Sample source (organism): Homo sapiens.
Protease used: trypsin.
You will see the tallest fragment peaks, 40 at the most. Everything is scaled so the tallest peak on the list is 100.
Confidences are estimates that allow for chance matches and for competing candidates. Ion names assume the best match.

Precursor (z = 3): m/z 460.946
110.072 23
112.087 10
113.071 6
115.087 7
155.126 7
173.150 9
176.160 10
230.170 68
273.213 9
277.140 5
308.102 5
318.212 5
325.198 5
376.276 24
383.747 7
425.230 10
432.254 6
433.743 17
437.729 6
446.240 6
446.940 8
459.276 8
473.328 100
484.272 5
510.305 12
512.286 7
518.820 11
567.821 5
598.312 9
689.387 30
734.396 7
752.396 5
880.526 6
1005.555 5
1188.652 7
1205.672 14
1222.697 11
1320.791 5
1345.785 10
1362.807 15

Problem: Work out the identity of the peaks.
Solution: 376.276 is y1; 473.328 is y2; 383.747 is y4++; 880.526 is y5; 518.820 is y6++; 752.396 is b4; 1005.555 is b6; 432.254 is y5-NH3++; 510.305 is y6-NH3++; 484.272 is b2-NH3; 598.312 is b3-NH3; 734.396 is b4-H2O; 446.240 is b5-NH3++; 110.072 is Imm-H; 112.087 is Imm-R-NH3; 230.170 is cleaved tag

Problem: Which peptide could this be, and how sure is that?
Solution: (tmt)-DRNHRPK(tmt)
P(correct): 0.99